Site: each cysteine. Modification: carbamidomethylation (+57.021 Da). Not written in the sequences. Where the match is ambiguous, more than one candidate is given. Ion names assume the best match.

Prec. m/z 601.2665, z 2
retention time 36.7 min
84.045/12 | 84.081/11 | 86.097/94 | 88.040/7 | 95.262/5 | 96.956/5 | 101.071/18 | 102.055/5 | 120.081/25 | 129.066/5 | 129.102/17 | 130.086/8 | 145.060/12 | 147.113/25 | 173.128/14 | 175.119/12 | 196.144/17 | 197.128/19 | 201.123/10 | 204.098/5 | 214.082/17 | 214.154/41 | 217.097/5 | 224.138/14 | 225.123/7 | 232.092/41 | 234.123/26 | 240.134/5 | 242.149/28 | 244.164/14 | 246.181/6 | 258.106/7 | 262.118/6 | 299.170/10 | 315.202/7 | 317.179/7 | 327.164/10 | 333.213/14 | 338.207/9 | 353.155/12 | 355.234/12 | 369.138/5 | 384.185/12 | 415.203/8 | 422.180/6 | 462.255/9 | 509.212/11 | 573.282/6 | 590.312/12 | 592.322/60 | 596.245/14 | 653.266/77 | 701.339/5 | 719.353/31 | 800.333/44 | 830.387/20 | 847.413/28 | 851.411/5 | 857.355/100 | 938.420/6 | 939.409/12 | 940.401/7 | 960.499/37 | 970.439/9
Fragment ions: y1+ = 175.119; y3+ = 422.180; y4+ = 509.212; y5+ = 596.245; y6+ = 653.266; y7+ = 800.333; y8+ = 857.355; y9+ = 970.439; b2+ = 145.060; b3+ = 232.092; b3-H2O+ = 214.082; b4-H2O+ = 327.164; b5-H2O+ = 384.185; a3+ = 204.098; internal-SL-CO = 173.128; internal-SL = 201.123; internal-GFG = 262.118; L/I immonium = 86.097; F immonium = 120.081
Proposed peptide: SGSLGFGSSSCR
Estimated confidence: near certain, 99%
PTMs: only the fixed ones; Elemental formula: C47H76N16O19S; Mass error: -0.7 ppm; Backbone bonds with an ion: 9 of 11; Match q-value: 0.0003; Measured neutral mass: 1200.518 Da; Cleavage: one end was not made by the enzyme; Stretches of unproven order: S1-G2, S10-C11

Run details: The biological source of the sample is Homo sapiens. Proteins were cut into peptides with trypsin. Acquired on Q Exactive with HCD.